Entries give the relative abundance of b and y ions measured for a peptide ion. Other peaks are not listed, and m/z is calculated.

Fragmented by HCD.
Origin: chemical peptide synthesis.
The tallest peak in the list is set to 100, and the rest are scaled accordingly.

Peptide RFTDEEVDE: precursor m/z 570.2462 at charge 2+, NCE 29
148.060 46 y1+
263.087 92 y2+
304.177 2 b2+
362.156 5 y3+
405.224 3 b3+
520.251 16 b4+
649.294 29 b5+
778.337 100 b6+
877.405 62 b7+
992.432 41 b8+

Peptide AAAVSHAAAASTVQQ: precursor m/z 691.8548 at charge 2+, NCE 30
143.081 7 b2+
147.076 100 y1+
214.119 10 b3+
275.135 93 y2+
313.187 4 b4+
374.203 11 y3+
375.698 10 b9++
411.217 25 b10++
454.733 4 b11++
475.251 5 y4+
505.257 3 b12++
537.278 23 b6+
554.791 1 b13++
562.283 5 y5+
608.315 47 b7+
633.320 1 y6+
679.352 53 b8+
704.357 1 y7+
750.389 70 b9+
821.426 86 b10+
908.458 33 b11+
1009.506 30 b12+
1070.522 3 y11+
1108.575 41 b13+
1236.633 33 b14+

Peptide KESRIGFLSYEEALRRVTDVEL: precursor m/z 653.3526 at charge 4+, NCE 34
132.102 15 y1+
409.730 5 b7++
466.272 5 b8++
501.278 3 b4+
509.788 2 b9++
586.343 14 y10++
650.865 14 y11++
655.841 3 b11++
715.386 7 y12++
751.066 8 b19+++
785.089 44 y20+++
796.918 12 y13++
818.452 5 b7+
827.103 2 b21+++
828.103 100 y21+++
840.434 36 y14++
896.976 8 y15++
999.021 5 y17++
1055.563 2 y18++

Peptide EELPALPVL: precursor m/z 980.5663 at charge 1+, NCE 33
231.170 9 y2+
259.092 46 b2+
328.223 100 y3+
372.177 48 b3+
441.307 21 y4+
469.229 11 b4+
540.266 95 b5+
609.397 16 y6+
653.350 25 b6+
722.481 2 y7+
750.403 2 b7+

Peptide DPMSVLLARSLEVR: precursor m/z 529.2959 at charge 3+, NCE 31
175.119 3 y1+
213.087 14 b2+
274.187 14 y2+
344.127 6 b3+
403.230 2 y3+
415.746 6 y7++
431.159 3 b4+
472.288 12 y8++
492.271 6 b9++
528.830 37 y9++
578.364 25 y10++
621.880 100 y11++
643.312 2 b6+
687.400 65 y12++
735.927 2 y13++

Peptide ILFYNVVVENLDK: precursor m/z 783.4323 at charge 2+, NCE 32
147.113 7 y1+
227.175 100 b2+
262.140 16 y2+
374.244 29 b3+
375.224 11 y3+
489.267 35 y4+
596.814 1 y10++
618.309 41 y5+
651.350 5 b5+
670.348 6 y11++
717.378 67 y6+
750.419 8 b6+
816.446 95 y7+
915.515 31 y8+
1029.557 60 y9+
1192.621 45 y10+
1339.689 42 y11+
1452.773 5 y12+

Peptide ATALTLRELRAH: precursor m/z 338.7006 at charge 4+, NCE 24
156.077 2 y1+
173.092 15 b2+
248.653 6 y4++
332.530 3 y8+++
370.224 14 y9+++
391.225 1 y6++
393.903 15 y10+++
427.586 4 y11+++
447.767 9 y7++
496.299 1 y4+
498.291 100 y8++
554.833 91 y9++
590.352 26 y10++

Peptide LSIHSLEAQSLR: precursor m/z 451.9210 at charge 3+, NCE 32
175.119 45 y1+
188.121 2 y3++
201.123 22 b2+
252.150 12 y4++
269.653 2 b5++
287.669 2 y5++
288.203 16 y2+
375.235 100 y3+
390.716 4 b7++
451.266 14 b4+
503.294 54 y4+
520.778 42 y9++
538.298 19 b5+
574.331 60 y5+
577.320 3 y10++
620.836 11 y11++
651.382 8 b6+
703.373 26 y6+
780.425 20 b7+
816.457 17 y7+
851.462 6 b8+
903.489 37 y8+
1040.548 6 y9+

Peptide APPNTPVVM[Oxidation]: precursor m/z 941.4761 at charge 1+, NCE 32
166.053 7 y1+
169.097 22 b2+
265.122 39 y2+
266.150 6 b3+
380.193 7 b4+
461.243 100 y4+
481.241 34 b5+
562.291 13 y5+
677.362 20 b7+
773.386 13 y7+
776.430 27 b8+
870.439 35 y8+

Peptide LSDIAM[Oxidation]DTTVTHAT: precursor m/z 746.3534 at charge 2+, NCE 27
191.103 2 y2+
201.123 30 b2+
316.150 100 b3+
328.162 19 y3+
429.209 28 y4+
496.721 4 y9++
500.271 11 b5+
528.278 13 y5+
532.240 11 y10++
588.782 7 y11++
629.325 14 y6+
646.295 5 y12++
647.307 5 b6+
651.306 6 b12++
686.824 8 b13++
689.811 6 y13++
730.373 15 y7+
762.334 4 b7+
845.400 31 y8+
863.382 3 b8+
964.429 2 b9+
992.435 39 y9+
1063.472 74 y10+
1176.557 7 y11+
1291.583 9 y12+
1378.615 5 y13+